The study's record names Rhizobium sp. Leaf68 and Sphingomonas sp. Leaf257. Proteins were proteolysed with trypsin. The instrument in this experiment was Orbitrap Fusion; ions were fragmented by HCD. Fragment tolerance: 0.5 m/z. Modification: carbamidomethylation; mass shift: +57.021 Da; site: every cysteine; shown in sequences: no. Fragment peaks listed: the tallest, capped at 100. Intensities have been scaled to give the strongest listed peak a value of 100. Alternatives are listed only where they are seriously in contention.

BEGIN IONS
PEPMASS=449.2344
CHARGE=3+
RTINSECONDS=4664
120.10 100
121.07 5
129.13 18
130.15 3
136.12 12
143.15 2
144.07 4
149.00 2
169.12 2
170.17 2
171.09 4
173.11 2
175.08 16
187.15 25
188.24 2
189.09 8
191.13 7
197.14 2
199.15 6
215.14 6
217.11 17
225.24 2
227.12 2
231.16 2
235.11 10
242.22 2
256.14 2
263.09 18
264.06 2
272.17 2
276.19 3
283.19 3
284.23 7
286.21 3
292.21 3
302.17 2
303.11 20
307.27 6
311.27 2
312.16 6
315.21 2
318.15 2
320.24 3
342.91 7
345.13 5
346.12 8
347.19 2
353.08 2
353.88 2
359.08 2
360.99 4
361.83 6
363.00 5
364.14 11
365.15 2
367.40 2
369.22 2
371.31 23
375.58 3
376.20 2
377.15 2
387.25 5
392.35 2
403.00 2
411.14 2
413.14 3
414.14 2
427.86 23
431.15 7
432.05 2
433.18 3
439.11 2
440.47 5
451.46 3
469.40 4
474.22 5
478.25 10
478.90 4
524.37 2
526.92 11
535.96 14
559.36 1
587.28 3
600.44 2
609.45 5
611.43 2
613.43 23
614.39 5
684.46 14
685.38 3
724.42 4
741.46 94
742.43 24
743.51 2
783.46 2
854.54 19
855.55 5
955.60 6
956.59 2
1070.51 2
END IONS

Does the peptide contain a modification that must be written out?
Modifications to report: none.

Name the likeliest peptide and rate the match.
GAFDTLGAYFKR, probability 99%

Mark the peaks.
mz,ion
120.10,imm(F)
129.13,b2
136.12,imm(Y)
175.08,y1
276.19,b3
303.11,b6++ or y2
307.27,y4++
371.31,y6++
427.86,y7++
474.22,b5-H2O
478.25,y8++
526.92,y9-H2O++
535.96,y9++
587.28,b6-H2O
609.45,y10++
613.43,y4
614.39,y4 iso1
684.46,y5
685.38,y5 iso1
724.42,y6-NH3
741.46,y6
742.43,y6 iso1
854.54,y7
855.55,y7 iso1
955.60,y8
956.59,y8 iso1

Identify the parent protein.
Uncharacterized protein (HKX05_04915, A0A147INA7, Sphingomonas sanguinis), residues 102 to 113; number of other genes with the same peptide: 1.

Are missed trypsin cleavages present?
1; cleavage was missed after K11.

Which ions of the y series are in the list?
y1, y4, y5, y6, y7, y8, y9 and y10.

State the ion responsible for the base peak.
Assignment for m/z 120.10: imm(F), i.e. the immonium ion of phenylalanine.